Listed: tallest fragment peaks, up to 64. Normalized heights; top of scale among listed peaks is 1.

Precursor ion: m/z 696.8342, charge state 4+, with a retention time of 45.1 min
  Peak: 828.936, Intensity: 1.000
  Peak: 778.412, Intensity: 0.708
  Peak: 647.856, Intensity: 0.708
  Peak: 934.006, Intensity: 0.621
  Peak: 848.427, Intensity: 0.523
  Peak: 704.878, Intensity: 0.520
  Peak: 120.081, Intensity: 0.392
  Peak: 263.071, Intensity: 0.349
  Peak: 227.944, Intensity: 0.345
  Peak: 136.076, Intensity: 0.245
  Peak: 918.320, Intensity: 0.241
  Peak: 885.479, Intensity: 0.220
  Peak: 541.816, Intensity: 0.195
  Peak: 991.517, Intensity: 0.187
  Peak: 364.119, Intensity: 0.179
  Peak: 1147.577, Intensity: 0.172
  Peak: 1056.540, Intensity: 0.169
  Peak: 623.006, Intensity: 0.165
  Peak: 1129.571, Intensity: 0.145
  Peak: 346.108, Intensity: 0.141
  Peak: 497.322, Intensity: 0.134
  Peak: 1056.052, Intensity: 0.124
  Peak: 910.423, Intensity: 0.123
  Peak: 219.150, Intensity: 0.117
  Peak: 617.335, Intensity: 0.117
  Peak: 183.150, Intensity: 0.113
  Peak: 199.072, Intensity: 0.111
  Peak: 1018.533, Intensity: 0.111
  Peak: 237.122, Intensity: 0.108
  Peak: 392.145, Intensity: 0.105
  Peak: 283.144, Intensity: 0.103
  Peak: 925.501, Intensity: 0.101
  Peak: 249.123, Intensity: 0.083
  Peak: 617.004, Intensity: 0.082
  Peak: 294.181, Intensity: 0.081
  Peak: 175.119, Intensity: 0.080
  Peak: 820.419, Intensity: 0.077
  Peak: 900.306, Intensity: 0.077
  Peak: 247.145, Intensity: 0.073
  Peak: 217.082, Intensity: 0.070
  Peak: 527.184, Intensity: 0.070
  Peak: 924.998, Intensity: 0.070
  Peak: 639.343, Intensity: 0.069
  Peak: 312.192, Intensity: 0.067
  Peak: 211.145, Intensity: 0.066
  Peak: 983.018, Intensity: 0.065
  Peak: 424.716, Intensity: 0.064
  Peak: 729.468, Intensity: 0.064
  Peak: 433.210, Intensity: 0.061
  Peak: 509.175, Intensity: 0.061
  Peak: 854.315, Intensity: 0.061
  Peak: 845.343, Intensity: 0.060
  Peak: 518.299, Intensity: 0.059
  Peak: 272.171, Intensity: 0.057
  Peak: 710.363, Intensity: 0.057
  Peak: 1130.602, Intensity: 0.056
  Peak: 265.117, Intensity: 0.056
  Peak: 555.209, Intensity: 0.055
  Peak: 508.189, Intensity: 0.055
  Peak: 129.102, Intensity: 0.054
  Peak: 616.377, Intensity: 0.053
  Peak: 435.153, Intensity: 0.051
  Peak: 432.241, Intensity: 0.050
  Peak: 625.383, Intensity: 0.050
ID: M[+15.9949]DTYFEDPLTFNPDRFGPGAPKPR
Confidence: very strong
Alternative assignments: none in contention
Elemental formula: C126H182N32O38S
Calculated monoisotopic mass: 2783.3014 Da
Precursor error: +2.3 ppm
Backbone bonds with an ion: 15 of 23
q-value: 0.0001
Identified fragments: F immonium at 120.08, Y immonium at 136.08, y1 at 175.12, int PL-28 at 183.15, b2-64 at 199.07, int PL at 211.15, int DT at 217.08, int TY-28 at 237.12, int TF at 249.12, b2 at 263.07, int TY at 265.12, y2 at 272.17, int PLT-18 at 294.18, int PLT at 312.19, b3-18 at 346.11, b3 at 364.12, int FED at 392.15, y12^3 at 432.24, y4 at 497.32, b4-18 at 509.18, b4 at 527.18, y10^2 at 541.82, int YFED at 555.21, y17^3 at 623.01, y6 at 625.38, y12-17^2 at 639.34, y12^2 at 647.86, y13^2 at 704.88, y14^2 at 778.41, y15-17^2 at 820.42, y15^2 at 828.94, y16^2 at 885.48, b7-18 at 900.31, b7 at 918.32, y17-18^2 at 925.00, y17-18^2 isotope at 925.50, y17^2 at 934.01, y18^2 at 991.52, y20^2 at 1129.57

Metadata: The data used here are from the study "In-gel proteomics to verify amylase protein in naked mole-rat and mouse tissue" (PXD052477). The study covers Mus musculus and Heterocephalus glaber. Recorded for this sample: extract: in-gel tryptic digest. Digest: trypsin. Recorded with HCD fragmentation (instrument: Orbitrap Exploris 480).